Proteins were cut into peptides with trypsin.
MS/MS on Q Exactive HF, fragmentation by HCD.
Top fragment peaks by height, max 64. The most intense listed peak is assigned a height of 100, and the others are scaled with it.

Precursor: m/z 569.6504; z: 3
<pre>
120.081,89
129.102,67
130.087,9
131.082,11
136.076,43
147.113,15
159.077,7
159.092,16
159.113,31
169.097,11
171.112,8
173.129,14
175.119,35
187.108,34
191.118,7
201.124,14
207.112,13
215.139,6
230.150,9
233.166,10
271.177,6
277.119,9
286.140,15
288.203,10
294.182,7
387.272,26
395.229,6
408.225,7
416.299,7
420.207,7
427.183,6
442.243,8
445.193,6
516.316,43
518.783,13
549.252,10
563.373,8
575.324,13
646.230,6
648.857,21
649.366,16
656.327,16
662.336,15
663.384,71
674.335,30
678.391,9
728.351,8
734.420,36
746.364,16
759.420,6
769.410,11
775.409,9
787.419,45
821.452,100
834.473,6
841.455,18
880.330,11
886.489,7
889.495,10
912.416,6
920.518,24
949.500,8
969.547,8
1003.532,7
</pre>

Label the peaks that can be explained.
immonium F at 120.081; internal SA-CO at 131.082; internal SA at 159.077; internal VS-CO at 159.113; internal VS-H2O at 169.097; internal SI-CO at 173.129; y1 at 175.119; internal VS at 187.108; internal SI at 201.124; b2 at 230.150; y2-NH3 at 271.177; internal FE at 277.119; y2 at 288.203; y3 at 387.272; internal IDES at 445.193; y4 at 516.316; b6-H2O at 656.327; y5 at 663.384; b6 at 674.335; y6 at 734.420; a7 at 759.420; b7-H2O at 769.410; b7 at 787.419; y7 at 821.452; b8 at 886.489; y8 at 920.518

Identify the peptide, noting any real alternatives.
{"TKIDESIVSAFEVLR": "99%"}

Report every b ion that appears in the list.
b2, b6, b7 and b8.

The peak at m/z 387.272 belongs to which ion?
The peak at m/z 387.272 is y3: the last 3 residues (VLR), charge 1+.

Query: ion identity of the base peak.
m/z 821.452 is assigned as y7, that is, the last 7 residues (SAFEVLR), charge 1+.